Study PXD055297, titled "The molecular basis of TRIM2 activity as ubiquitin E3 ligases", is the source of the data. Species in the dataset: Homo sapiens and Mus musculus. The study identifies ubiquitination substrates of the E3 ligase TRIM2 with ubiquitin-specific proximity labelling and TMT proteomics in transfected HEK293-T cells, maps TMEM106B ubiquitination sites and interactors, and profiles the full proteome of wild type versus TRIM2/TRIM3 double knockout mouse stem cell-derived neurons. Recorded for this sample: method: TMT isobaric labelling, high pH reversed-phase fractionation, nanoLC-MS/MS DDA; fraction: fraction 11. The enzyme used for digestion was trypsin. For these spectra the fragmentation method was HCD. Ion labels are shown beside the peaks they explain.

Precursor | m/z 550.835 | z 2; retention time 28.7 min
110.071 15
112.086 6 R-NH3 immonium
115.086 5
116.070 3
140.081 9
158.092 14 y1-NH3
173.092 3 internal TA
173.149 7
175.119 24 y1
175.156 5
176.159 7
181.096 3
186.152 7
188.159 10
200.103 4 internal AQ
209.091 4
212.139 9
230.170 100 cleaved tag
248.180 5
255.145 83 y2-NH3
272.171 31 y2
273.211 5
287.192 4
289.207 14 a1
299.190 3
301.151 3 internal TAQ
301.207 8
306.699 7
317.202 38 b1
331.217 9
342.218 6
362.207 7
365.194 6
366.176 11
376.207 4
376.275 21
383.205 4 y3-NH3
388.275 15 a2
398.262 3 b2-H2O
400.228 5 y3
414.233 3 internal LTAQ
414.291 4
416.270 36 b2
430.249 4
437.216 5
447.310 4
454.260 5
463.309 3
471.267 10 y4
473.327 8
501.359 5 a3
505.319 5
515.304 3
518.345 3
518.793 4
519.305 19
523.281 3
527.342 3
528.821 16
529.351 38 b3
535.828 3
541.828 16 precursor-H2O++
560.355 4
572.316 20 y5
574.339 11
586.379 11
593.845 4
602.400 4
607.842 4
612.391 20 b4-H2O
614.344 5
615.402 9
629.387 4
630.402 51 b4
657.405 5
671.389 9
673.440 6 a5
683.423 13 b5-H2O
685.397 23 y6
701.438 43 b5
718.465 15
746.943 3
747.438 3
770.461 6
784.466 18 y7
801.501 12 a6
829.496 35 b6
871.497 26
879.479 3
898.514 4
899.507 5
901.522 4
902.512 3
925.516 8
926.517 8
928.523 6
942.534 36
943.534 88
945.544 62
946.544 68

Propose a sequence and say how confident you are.
[+229.1629]-SVLTAQPR (0.99)

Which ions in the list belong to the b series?
b1, b2, b3, b4, b5 and b6.